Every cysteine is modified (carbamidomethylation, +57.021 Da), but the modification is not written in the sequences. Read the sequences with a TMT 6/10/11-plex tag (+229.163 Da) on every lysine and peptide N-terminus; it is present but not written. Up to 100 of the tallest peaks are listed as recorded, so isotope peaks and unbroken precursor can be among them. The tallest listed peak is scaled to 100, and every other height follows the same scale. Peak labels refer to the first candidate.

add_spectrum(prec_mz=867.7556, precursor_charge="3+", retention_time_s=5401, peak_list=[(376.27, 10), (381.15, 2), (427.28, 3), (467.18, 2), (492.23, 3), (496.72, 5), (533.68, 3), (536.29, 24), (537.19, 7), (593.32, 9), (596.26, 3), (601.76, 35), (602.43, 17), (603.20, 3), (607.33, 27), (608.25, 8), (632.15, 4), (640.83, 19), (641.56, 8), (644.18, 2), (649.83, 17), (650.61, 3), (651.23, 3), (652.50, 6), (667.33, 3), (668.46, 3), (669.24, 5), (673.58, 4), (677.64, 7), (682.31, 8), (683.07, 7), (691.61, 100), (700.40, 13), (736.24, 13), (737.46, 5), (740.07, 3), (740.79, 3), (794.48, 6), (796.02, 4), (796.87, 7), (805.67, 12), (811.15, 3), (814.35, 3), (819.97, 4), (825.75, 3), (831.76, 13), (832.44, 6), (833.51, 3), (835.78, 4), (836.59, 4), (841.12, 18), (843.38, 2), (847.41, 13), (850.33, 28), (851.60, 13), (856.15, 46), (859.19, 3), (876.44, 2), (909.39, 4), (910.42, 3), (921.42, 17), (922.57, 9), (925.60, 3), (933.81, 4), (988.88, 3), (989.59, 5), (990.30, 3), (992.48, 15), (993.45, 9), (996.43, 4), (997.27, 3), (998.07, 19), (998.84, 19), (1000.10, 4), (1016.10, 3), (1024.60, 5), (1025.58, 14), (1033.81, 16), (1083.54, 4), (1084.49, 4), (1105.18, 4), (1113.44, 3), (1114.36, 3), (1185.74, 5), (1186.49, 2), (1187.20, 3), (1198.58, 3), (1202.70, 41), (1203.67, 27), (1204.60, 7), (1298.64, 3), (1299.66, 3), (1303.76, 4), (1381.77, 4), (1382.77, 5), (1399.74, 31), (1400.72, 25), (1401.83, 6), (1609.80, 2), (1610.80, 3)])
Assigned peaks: b12-18^2 (691.61); y9 (1202.70); y9^2 (601.76); b12 (1399.74); y5 (850.33); y9 M+1 (1203.67); y3 (607.33); b12 M+1 (1400.72); y2 (536.29); b11-18^2 (640.83); b18^2 (998.07); b15^2 (841.12); b11^2 (649.83); y6 (921.42); b19^2 (1033.81); y7 (992.48); y14^2 (847.41); b12^2 (700.40); y4 (736.24); b14^2 (805.67); y1 (376.27); y6 M+1 (922.57); y7 M+1 (993.45); y3 M+1 (608.25); y2 M+1 (537.19); y10^2 (652.50); b7 (909.39); y10 (1303.76); b9 (1083.54); b8 (996.43); b11 M+1 (1299.66); b11 (1298.64); b2 (492.23); b7 M+1 (910.42); b8 M+1 (997.27); b16^2 (876.44); b14 (1609.80)
Peptide: FDSGSADSSNTTPIAANEACK, 99%
Elemental formula: C102[13C]8H175N27[15N]2O41S
Monoisotopic mass: 2600.2430 Da
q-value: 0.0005
From protein: Eukaryotic translation initiation factor 5A (PAPYR_5314, A0ABQ8UHU4)
Location: 9-29
Species: Paratrimastix pyriformis
Observed mass: 2600.245 Da

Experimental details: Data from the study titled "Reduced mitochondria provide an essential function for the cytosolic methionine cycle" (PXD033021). This one is from Paratrimastix pyriformis. Conditions of this sample: material: cells; tmt channels: differential centrifugation subcellular fractions (LOPIT). The peptides result from digestion with trypsin. Setup: Orbitrap Fusion, CID. Fragment tolerance: 0.5 m/z.